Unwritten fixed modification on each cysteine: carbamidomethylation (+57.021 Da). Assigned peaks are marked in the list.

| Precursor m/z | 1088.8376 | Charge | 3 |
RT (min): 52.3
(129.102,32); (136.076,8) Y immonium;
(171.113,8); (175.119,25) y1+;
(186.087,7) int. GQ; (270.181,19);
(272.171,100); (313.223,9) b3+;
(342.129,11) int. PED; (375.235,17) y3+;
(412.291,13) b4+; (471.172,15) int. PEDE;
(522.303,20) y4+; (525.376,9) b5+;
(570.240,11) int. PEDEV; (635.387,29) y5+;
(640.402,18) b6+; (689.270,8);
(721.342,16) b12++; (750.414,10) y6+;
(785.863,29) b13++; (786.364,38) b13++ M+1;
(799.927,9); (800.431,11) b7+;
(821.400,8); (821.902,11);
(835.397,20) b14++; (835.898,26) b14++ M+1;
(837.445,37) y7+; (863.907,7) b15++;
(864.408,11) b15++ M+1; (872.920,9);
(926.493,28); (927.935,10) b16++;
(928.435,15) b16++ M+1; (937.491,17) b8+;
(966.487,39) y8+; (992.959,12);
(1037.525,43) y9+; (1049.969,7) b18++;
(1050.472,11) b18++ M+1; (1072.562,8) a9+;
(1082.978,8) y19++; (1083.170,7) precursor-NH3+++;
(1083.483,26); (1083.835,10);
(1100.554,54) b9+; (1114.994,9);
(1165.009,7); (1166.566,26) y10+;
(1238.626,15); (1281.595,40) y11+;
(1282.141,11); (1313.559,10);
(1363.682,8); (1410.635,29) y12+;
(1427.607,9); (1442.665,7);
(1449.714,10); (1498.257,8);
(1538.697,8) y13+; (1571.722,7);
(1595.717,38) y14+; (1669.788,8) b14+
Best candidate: KALVLDCHYPEDEVGQEDEAESDIFSIR (confidence 0.99)
Formula: C140H214N36O52S
Monoisotopic mass: 3263.4929 Da
Bonds covered: 22 of 27
Species: Homo sapiens
Observed mass: 3263.491 Da
Residues the ladder does not order: K1-L3, P10-D12, S26-I27

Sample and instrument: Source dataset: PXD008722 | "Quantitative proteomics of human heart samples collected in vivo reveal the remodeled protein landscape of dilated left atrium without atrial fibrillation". Organism(s): Homo sapiens. Enzyme: trypsin. Precursors were fragmented using HCD; instrument: Q Exactive.